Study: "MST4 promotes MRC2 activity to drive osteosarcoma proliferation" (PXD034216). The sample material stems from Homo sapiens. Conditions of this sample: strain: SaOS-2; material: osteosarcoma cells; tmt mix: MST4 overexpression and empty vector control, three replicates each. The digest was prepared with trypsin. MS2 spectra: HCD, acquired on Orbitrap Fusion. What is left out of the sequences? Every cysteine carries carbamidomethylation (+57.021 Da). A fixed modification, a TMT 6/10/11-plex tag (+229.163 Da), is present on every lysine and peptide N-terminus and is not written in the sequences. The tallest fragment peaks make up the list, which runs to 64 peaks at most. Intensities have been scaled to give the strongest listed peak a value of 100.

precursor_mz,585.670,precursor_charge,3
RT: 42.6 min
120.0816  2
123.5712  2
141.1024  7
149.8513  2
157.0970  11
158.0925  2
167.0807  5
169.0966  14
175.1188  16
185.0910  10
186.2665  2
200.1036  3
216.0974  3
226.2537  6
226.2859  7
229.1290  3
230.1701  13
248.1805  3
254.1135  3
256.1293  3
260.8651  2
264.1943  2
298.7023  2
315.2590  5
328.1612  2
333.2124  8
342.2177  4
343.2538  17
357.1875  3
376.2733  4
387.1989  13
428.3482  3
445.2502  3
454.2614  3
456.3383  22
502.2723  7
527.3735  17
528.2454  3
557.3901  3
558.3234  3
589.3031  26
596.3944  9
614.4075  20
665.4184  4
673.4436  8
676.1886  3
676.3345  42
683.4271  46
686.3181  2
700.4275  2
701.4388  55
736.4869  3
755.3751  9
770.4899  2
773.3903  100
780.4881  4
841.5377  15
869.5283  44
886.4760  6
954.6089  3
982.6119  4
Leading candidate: LLASSPALPSSGAQAR (confidence 99%)
Modifications: only the fixed ones; Calculated monoisotopic mass: 1753.9889 Da; Intensity explained: 87%; Protein match: G2 and S phase-expressed protein 1 (GTSE1, Q9NYZ3); Protein's organism: Homo sapiens; Precursor neutral mass: 1753.988 Da; Residues whose order the peaks leave open: P6-A7, A13-A15
Peaks accounted for: y8+ (773.3903); b5+ (701.4388); b5-H2O+ (683.4271); b7+ (869.5283); y7+ (676.3345); y6+ (589.3031); b2+ (456.3383); b4+ (614.4075); b3+ (527.3735); b1+ (343.2538); y1+ (175.1188); a7+ (841.5377); int(PA) (169.0966); tag ion (230.1701); y8++ (387.1989); int(SP-CO) (157.0970); int(SP) (185.0910); b4-H2O+ (596.3944); y8-H2O+ (755.3751); a5+ (673.4436); y5+ (502.2723); int(PA-CO) (141.1024); y9+ (886.4760); a1+ (315.2590); int(SP-H2O) (167.0807); b8+ (982.6119); b6-H2O+ (780.4881); int(SGA) (216.0974); int(AQ) (200.1036); int(SPA) (256.1293); y3-NH3+ (357.1875); y4+ (445.2502); y2-NH3+ (229.1290); y1-NH3+ (158.0925); int(GAQA) (328.1612)